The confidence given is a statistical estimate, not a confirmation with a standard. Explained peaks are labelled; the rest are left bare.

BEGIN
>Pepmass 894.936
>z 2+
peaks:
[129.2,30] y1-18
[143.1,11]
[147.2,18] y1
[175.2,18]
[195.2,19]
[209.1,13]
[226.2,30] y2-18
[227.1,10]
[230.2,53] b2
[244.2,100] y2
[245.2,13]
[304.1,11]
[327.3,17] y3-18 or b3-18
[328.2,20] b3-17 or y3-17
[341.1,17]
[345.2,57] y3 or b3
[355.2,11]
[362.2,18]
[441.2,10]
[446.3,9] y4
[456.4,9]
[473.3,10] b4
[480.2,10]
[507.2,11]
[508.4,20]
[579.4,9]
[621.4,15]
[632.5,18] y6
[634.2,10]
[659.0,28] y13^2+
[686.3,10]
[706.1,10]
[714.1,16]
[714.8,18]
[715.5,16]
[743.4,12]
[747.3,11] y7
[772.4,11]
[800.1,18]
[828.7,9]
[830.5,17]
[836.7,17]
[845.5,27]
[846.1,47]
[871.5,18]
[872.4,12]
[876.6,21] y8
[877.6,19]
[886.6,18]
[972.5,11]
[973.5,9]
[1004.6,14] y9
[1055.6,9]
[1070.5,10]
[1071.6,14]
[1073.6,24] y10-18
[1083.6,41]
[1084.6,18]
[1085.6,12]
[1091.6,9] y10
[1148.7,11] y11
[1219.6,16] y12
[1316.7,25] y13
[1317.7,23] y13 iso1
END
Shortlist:
- TQDQPAGSKEDSVTTPK, 99%
Formula: C73H121N21O31; Explained intensity: 45%; Bonds covered: 12 of 16; Protein: Rho GTPase activating protein 23 (Arhgap23, F1M2D4); Species: Rattus norvegicus; Neutral mass: 1787.857 Da

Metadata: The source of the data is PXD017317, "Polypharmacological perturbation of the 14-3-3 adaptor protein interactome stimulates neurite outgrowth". Sample origin: Rattus norvegicus. The sample: material: cortical neuron lysate; time: 7 days in vitro; extract: GST-14-3-3 epsilon pull-down. Digestion of the proteins employed trypsin. Measured on Orbitrap Fusion. Low-resolution MS/MS; allow 0.5 m/z on fragment masses.